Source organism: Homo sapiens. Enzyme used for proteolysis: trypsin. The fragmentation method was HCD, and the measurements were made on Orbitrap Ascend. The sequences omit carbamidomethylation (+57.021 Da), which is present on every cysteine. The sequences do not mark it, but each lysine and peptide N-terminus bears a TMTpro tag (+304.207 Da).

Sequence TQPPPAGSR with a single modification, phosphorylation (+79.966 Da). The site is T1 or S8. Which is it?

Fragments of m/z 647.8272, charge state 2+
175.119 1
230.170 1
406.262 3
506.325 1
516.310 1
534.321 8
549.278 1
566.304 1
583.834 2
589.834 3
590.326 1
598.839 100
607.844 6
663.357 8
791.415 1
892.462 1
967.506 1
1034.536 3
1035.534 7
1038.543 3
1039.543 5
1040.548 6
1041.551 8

b1 at 406.262 and b2 at 534.321 can be matched with the modification on S8, but not with it on T1. Modified at S8: TQPPPAGS(ph)R.

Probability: 99%
Labelled peaks: y1 175.119, b1 406.262, b2 534.321, y6-98 566.304, y7-98 663.357, y8-98 791.415, b2-18 516.310, a2 506.325, parent-98^2+ 598.839